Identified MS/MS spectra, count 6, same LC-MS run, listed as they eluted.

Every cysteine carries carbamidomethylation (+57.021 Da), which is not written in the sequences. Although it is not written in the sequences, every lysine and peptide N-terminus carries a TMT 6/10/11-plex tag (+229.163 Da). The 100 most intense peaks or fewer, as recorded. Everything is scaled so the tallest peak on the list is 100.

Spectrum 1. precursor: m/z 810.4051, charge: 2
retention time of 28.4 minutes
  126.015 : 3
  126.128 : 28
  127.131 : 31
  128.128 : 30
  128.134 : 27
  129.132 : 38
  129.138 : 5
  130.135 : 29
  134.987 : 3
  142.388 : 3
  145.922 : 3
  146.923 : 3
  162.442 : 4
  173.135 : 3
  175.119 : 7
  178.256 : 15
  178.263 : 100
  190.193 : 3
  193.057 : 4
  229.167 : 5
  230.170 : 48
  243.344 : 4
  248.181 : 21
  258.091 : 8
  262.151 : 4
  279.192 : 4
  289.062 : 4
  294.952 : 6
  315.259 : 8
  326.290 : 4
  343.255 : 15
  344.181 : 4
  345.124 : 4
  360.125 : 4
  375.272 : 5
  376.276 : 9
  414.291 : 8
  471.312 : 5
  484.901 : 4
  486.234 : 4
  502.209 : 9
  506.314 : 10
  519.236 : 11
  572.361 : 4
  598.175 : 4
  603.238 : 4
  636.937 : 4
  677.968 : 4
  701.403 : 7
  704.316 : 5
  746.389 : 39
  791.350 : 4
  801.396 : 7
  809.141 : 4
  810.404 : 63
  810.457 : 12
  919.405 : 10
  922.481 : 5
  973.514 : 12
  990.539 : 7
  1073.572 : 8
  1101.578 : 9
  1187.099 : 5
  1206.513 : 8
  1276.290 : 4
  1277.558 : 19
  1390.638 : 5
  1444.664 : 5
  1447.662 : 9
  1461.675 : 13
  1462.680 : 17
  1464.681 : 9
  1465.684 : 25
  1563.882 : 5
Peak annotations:
175.119,y1 +R
262.151,y2 +S
519.236,y4 +PC
704.316,y6 +GQ
791.350,y7 +S
919.405,y8 +Q
1206.513,y11 +GTE
1277.558,y12 +A
343.255,b1 +L
414.291,b2 +A
471.312,b3 +G
572.361,b4 +T
701.403,b5 +E
973.514,b8 +QSG
1101.578,b9 +Q
502.209,y4-NH3
315.259,a1
801.396,prec-H2O(2+)
810.404,prec(2+)
345.124,int PCS
230.170,cleaved tag
126.128,reporter ion
127.131,reporter ion
128.128,reporter ion
128.134,reporter ion
129.132,reporter ion
129.138,reporter ion
130.135,reporter ion
Peptide call: LAGTEQSGQPCSR
Chance of being right: 99%
PTMs: only the fixed ones
Intensity explained: 52%
Bond coverage: 11 of 12
Residues whose order the peaks leave open: P10-C11

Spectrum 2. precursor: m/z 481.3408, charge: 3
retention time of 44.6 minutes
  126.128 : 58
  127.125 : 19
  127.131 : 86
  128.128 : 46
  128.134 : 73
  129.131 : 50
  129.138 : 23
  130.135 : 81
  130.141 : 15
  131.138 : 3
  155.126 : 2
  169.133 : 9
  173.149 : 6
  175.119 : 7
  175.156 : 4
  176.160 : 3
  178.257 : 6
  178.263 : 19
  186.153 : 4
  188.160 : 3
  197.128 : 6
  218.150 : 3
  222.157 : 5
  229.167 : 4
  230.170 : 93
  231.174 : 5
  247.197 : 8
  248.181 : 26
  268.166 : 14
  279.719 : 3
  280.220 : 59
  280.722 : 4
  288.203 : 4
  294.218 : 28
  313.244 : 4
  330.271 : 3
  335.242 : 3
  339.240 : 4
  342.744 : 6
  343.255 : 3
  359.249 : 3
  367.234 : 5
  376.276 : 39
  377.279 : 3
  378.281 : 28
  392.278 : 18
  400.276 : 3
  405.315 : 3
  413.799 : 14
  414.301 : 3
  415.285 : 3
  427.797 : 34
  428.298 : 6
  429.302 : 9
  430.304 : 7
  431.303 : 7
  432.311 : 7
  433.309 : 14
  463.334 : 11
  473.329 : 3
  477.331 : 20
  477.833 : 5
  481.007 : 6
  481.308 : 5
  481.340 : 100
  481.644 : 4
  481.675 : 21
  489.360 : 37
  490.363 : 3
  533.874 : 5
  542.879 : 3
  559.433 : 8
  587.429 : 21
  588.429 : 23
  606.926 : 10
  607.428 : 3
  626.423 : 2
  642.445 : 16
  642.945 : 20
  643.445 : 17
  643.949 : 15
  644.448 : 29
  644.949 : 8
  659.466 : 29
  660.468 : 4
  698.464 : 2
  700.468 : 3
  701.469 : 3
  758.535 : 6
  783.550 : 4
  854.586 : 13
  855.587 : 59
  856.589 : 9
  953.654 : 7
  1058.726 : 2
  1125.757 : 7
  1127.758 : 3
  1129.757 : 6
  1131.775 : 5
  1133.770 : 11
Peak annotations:
376.276,y1 +K
489.360,y2 +L
588.429,y3 +V
659.466,y4 +A
758.535,y5 +V
855.587,y6 +P
587.429,b1 +K
294.218,b1(2+)
342.744,b2(2+) +P
783.550,b3 +V
392.278,b3(2+)
854.586,b4 +A
427.797,b4(2+)
953.654,b5 +V
477.331,b5(2+)
533.874,b6(2+) +L
359.249,y1-NH3
642.445,y4-NH3
559.433,a1
481.340,prec(3+)
268.166,int PVA
367.234,int PVAV
230.170,cleaved tag
126.128,reporter ion
127.125,reporter ion
127.131,reporter ion
128.128,reporter ion
128.134,reporter ion
129.131,reporter ion
129.138,reporter ion
130.135,reporter ion
130.141,reporter ion
131.138,reporter ion
231.174,cleaved tag iso1
377.279,y1 iso1
428.298,b4(2+) iso1
477.833,b5(2+) iso1
481.675,prec(3+) iso1
490.363,y2 iso1
660.468,y4 iso1
856.589,y6 iso1
Peptide call: KPVAVLK
Chance of being right: 99%
PTMs: only the fixed ones
Intensity explained: 70%
Bond coverage: 6 of 6
Residues whose order the peaks leave open: none

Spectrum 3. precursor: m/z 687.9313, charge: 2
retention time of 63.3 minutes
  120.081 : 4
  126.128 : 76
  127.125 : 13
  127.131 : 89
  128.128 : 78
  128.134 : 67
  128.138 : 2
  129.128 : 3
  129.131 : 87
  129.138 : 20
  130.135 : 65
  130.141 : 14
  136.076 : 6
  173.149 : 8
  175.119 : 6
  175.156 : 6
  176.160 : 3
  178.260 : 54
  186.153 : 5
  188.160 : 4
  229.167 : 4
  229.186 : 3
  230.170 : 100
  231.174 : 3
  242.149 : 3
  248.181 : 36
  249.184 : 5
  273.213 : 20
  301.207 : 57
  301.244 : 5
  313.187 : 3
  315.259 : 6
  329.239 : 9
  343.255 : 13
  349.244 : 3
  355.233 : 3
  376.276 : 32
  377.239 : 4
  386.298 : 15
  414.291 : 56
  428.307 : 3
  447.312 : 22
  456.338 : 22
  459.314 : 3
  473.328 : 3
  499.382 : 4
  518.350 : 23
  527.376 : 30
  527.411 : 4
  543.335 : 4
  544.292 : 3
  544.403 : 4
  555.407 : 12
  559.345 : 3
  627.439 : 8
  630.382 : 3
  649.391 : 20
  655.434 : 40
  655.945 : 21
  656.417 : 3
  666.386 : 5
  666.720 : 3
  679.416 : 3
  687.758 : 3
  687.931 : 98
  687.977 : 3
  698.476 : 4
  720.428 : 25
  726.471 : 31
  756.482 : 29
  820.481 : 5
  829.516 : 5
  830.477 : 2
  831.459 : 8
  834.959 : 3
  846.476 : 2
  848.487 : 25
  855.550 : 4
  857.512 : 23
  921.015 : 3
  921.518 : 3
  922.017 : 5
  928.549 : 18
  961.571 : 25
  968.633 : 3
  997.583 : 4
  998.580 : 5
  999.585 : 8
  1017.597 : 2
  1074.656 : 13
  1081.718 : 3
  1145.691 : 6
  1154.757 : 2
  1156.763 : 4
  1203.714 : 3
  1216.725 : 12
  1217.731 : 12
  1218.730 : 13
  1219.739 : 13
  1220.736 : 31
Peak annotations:
376.276,y1 +K
447.312,y2 +A
518.350,y3 +A
649.391,y4 +M
720.428,y5 +A
848.487,y6 +Q
961.571,y7 +L
1074.656,y8 +L
301.207,b1 +A
414.291,b2 +L
527.376,b3 +L
655.434,b4 +Q
726.471,b5 +A
857.512,b6 +M
928.549,b7 +A
999.585,b8 +A
831.459,y6-NH3
273.213,a1
386.298,a2
499.382,a3
627.439,a4
698.476,a5
829.516,a6
679.416,prec-NH3(2+)
687.931,prec(2+)
242.149,int LQ
313.187,int LQA
355.233,int LLQ
230.170,cleaved tag
126.128,reporter ion
127.125,reporter ion
127.131,reporter ion
128.128,reporter ion
128.134,reporter ion
128.138,reporter ion
129.128,reporter ion
129.131,reporter ion
129.138,reporter ion
130.135,reporter ion
130.141,reporter ion
231.174,cleaved tag iso1
Peptide call: ALLQAMAAK
Chance of being right: 99%
PTMs: only the fixed ones
Intensity explained: 73%
Bond coverage: 8 of 8
Residues whose order the peaks leave open: none

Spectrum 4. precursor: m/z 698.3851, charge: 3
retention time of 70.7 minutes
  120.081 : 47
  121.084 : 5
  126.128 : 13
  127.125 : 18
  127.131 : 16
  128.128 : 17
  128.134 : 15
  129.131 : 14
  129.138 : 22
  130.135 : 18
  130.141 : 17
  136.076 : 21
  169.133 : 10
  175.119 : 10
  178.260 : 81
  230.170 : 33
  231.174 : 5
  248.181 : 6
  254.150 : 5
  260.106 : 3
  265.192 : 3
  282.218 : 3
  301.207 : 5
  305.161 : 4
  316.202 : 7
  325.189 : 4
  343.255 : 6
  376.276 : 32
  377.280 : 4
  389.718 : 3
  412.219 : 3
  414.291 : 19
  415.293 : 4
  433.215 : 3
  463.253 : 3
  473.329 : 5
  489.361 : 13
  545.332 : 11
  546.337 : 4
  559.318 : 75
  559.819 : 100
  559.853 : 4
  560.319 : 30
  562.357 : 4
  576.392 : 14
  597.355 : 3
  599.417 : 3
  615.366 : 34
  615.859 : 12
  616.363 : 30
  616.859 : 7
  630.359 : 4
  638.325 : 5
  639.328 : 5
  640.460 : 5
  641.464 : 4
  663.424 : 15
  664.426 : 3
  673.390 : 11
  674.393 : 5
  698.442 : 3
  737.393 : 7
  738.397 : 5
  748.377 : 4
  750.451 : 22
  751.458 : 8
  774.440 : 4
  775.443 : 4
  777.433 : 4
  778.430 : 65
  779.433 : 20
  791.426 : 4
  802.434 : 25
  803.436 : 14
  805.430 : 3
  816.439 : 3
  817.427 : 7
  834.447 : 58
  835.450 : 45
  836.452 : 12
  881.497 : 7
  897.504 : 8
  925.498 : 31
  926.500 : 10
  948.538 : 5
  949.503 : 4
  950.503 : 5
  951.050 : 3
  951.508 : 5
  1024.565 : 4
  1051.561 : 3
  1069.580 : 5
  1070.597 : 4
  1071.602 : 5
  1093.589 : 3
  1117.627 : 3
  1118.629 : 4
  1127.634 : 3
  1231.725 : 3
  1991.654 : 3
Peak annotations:
376.276,y1 +K
489.361,y2 +I
576.392,y3 +S
663.424,y4 +S
750.451,y5 +S
881.497,y6 +M
1069.580,y8 +ST
301.207,b1 +A
414.291,b2 +I
615.366,b4 +SN
778.430,b5 +Y
925.498,b6 +F
1024.565,b7 +V
1051.561,y8-H2O
597.355,b4-H2O
1093.589,b8-H2O
473.329,a3
897.504,a6
120.081,imm(F)
136.076,imm(Y)
230.170,cleaved tag
126.128,reporter ion
127.125,reporter ion
127.131,reporter ion
128.128,reporter ion
128.134,reporter ion
129.131,reporter ion
129.138,reporter ion
130.135,reporter ion
130.141,reporter ion
121.084,imm(F) iso1
231.174,cleaved tag iso1
377.280,y1 iso1
415.293,b2 iso1
664.426,y4 iso1
751.458,y5 iso1
779.433,b5 iso1
926.500,b6 iso1
Peptide call: AISNYFVSTMSSSIK
Chance of being right: 99%
PTMs: only the fixed ones
Intensity explained: 45%
Bond coverage: 12 of 14
Residues whose order the peaks leave open: S3-N4, S8-T9

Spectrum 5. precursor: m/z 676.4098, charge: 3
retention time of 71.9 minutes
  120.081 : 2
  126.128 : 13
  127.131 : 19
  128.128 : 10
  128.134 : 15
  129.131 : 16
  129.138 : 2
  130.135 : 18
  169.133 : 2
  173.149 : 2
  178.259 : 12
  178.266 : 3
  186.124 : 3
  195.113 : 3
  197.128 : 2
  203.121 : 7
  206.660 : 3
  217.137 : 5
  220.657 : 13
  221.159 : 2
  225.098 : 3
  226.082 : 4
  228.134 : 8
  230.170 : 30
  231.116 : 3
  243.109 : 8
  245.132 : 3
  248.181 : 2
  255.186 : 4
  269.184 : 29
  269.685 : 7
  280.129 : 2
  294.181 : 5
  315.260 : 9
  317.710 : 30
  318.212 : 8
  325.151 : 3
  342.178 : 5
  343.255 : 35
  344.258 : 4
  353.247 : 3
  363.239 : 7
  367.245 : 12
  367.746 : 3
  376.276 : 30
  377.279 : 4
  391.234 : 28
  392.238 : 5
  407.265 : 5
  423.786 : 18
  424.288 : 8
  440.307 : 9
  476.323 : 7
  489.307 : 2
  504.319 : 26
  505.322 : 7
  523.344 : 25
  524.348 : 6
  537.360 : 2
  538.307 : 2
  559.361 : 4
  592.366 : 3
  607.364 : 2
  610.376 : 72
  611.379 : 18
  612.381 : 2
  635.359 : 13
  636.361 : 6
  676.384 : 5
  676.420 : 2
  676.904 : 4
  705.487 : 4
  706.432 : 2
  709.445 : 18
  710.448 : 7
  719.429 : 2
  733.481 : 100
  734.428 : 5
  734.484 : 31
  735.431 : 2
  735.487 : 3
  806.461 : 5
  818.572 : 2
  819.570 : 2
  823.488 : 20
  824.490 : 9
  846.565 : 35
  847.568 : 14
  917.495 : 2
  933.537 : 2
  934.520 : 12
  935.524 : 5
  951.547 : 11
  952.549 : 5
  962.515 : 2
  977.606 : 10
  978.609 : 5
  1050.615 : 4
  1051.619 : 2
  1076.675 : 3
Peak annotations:
376.276,y1 +K
523.344,y2 +F
610.376,y3 +S
709.445,y4 +V
823.488,y5 +N
951.547,y6 +Q
1050.615,y7 +V
343.255,b1 +I
440.307,b2 +P
537.360,b3 +P
733.481,b5 +PV
846.565,b6 +I
977.606,b7 +M
1076.675,b8 +V
592.366,y3-H2O
806.461,y5-NH3
933.537,y6-H2O
934.520,y6-NH3
315.260,a1
705.487,a5
818.572,a6
169.133,int PV-CO
195.113,int PP
197.128,int PV
203.121,int MV-CO
217.137,int IM-CO
228.134,int VQ
231.116,int MV
243.109,int QN
245.132,int IM
294.181,int PPV
342.178,int VQN
391.234,int PPPV
407.265,int PPVI
504.319,int PPPVI
538.307,int PPVIM
635.359,int PPPVIM
120.081,imm(F)
230.170,cleaved tag
126.128,reporter ion
127.131,reporter ion
128.128,reporter ion
128.134,reporter ion
129.131,reporter ion
129.138,reporter ion
130.135,reporter ion
344.258,b1 iso1
377.279,y1 iso1
392.238,int PPPV iso1
505.322,int PPPVI iso1
524.348,y2 iso1
611.379,y3 iso1
612.381,y3 iso2
636.361,int PPPVIM iso1
710.448,y4 iso1
734.484,b5 iso1
735.487,b5 iso2
819.570,a6 iso1
824.490,y5 iso1
847.568,b6 iso1
935.524,y6-NH3 iso1
952.549,y6 iso1
978.609,b7 iso1
1051.619,y7 iso1
Peptide call: IPPPVIMVQNVSFK
Chance of being right: 99%
PTMs: only the fixed ones
Intensity explained: 78%
Bond coverage: 12 of 13
Residues whose order the peaks leave open: P4-V5

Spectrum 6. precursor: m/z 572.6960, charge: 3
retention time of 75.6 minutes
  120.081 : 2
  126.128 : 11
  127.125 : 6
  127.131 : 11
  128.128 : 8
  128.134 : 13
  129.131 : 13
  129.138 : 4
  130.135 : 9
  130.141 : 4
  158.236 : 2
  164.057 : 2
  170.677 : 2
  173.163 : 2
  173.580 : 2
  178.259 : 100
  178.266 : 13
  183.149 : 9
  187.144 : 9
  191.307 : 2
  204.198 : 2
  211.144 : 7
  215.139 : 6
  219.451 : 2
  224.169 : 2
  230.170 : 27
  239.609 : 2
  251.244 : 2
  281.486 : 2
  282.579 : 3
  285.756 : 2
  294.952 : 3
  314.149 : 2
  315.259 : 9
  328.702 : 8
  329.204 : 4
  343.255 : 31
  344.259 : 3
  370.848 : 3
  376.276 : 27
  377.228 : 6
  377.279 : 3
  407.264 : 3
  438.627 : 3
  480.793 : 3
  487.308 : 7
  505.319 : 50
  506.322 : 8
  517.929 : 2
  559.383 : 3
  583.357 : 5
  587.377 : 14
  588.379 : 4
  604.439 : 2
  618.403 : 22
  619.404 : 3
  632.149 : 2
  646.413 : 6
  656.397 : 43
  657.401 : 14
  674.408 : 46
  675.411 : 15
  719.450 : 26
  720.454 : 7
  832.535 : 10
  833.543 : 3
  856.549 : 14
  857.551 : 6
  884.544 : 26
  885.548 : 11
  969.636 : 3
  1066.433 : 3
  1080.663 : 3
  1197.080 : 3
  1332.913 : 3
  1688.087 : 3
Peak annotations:
376.276,y1 +K
505.319,y2 +E
618.403,y3 +L
719.450,y4 +T
832.535,y5 +I
343.255,b1 +L
587.377,b3 +PF
674.408,b4 +S
884.544,b6 +PI
487.308,y2-H2O
656.397,b4-H2O
1080.663,b8-H2O
315.259,a1
559.383,a3
646.413,a4
856.549,a6
183.149,int PI-CO
187.144,int IT-CO
211.144,int PI
215.139,int IT
120.081,imm(F)
230.170,cleaved tag
126.128,reporter ion
127.125,reporter ion
127.131,reporter ion
128.128,reporter ion
128.134,reporter ion
129.131,reporter ion
129.138,reporter ion
130.135,reporter ion
130.141,reporter ion
344.259,b1 iso1
377.279,y1 iso1
506.322,y2 iso1
588.379,b3 iso1
619.404,y3 iso1
657.401,b4-H2O iso1
675.411,b4 iso1
720.454,y4 iso1
833.543,y5 iso1
857.551,a6 iso1
885.548,b6 iso1
Peptide call: LPFSPIITLEK
Chance of being right: 99%
PTMs: only the fixed ones
Intensity explained: 73%
Bond coverage: 8 of 10
Residues whose order the peaks leave open: P2-F3, P5-I6

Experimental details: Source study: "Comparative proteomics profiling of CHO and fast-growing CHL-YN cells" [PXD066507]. The sample was taken from Cricetulus griseus. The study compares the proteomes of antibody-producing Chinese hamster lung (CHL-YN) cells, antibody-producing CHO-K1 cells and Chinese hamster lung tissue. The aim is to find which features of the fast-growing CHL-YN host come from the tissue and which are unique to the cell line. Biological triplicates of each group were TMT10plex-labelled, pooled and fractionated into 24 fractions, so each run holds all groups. The protease used was trypsin. Spectra were acquired by HCD fragmentation; the instrument was Orbitrap Fusion Lumos.